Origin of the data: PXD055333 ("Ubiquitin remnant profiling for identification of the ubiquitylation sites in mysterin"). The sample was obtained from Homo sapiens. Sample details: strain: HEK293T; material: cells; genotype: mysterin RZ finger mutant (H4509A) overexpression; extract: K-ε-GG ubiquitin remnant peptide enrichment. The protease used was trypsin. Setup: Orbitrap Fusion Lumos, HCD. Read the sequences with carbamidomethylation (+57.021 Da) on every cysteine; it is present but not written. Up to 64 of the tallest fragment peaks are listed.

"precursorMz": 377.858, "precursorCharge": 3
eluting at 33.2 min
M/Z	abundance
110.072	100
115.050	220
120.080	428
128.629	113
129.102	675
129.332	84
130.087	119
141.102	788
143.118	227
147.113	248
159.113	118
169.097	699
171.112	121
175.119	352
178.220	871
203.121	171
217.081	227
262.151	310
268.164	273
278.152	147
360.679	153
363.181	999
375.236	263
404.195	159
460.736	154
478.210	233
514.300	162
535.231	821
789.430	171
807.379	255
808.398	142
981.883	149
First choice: PAVSK[GG]GDGMR (near certain)
PTMs: a diglycine remnant of ubiquitin on K5; Chemical formula: C45H78N16O16S; Theoretical neutral mass: 1130.5502 Da; Intensity explained: 47%; Backbone bonds with an ion: 6 of 9; Precursor neutral mass: 1130.552 Da
Annotation: 175.119 [y1], 363.181 [y3], 478.210 [y4], 535.231 [y5], 169.097 [b2], 268.164 [b3], 808.398 [b8-H2O], 141.102 [a2], 143.118 [int AV-CO], 171.112 [int AV]